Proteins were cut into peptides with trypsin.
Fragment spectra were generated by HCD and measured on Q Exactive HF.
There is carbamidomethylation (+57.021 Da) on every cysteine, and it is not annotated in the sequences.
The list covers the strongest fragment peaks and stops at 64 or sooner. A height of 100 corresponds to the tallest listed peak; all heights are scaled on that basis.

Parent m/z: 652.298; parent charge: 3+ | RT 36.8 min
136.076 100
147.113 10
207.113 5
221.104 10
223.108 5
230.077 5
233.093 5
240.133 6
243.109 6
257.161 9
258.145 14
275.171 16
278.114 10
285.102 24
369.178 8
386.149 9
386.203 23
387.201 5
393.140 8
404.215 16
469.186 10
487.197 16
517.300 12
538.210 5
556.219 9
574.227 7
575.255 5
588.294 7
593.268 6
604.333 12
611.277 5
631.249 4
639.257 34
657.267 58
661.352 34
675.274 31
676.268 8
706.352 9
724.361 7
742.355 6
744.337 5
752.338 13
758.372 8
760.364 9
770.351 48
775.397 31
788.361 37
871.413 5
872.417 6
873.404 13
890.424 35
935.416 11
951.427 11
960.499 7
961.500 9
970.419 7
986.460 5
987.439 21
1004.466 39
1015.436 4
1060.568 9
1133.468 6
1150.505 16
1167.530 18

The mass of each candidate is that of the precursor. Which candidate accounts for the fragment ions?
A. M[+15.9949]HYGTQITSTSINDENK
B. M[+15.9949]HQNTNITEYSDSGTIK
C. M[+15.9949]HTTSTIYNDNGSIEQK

C, i.e. M[+15.9949]HTTSTIYNDNGSIEQK. In terms of matched b and y ions, the counts are 2 for A, 2 for B and 17 for C.

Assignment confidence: very high, 99%
Interpreted peaks:
immonium Y	136.076
y1	147.113
b2-CH4SO	221.104
int ND	230.077
y2-H2O	257.161
y2-NH3	258.145
y2	275.171
int YN	278.114
b2	285.102
b3	386.149
y3-H2O	386.203
int YND	393.140
y3	404.215
b4-H2O	469.186
b4	487.197
y4	517.300
b5-H2O	556.219
b5	574.227
y5	604.333
b6-CH4SO	611.277
b11-NH3++	639.257
b6-H2O	657.267
y6	661.352
b6	675.274
b7-CH4SO	724.361
y7-NH3	758.372
a7	760.364
b7-H2O	770.351
y7	775.397
b7	788.361
y8-H2O	872.417
y8-NH3	873.404
y8	890.424
b8	951.427
y9-H2O	986.460
y9-NH3	987.439
y9	1004.466
y10-NH3	1150.505
y10	1167.530